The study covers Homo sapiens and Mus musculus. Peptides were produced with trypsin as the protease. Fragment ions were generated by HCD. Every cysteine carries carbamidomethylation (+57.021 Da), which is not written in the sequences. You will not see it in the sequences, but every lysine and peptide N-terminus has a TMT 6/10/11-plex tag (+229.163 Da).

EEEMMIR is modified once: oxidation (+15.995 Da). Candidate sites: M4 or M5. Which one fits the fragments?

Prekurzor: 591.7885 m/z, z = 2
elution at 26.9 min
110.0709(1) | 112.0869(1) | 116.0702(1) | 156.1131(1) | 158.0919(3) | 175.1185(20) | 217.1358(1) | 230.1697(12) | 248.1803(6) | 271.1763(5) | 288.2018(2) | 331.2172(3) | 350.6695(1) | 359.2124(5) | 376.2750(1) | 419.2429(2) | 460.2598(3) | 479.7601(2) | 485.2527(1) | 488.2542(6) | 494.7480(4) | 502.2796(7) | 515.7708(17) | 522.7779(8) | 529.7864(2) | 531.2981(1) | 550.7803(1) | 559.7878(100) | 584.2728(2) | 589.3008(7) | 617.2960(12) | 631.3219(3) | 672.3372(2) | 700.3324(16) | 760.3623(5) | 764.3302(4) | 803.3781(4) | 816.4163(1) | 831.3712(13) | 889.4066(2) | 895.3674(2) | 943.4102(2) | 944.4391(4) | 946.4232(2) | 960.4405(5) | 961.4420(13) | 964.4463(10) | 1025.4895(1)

The site of modification is M4; the peptide is EEEM(ox)MIR. What is seen for y(3) at 419.2429 and b(4) at 764.3302 fits M4 and does not fit M5.

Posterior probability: 0.99
Assignments: 112.0869 -> immonium R-NH3, 158.0919 -> y(1)-NH3, 175.1185 -> y(1), 230.1697 -> cleaved tag, 271.1763 -> y(2)-NH3, 288.2018 -> y(2), 331.2172 -> a(1), 359.2124 -> b(1), 419.2429 -> y(3), 460.2598 -> a(2), 488.2542 -> b(2), 502.2796 -> y(4)-CH4SO, 559.7878 -> prec-CH4SO²⁺, 589.3008 -> a(3), 617.2960 -> b(3), 631.3219 -> y(5)-CH4SO, 700.3324 -> b(4)-CH4SO, 760.3623 -> y(6)-CH4SO, 764.3302 -> b(4), 831.3712 -> b(5)-CH4SO, 895.3674 -> b(5)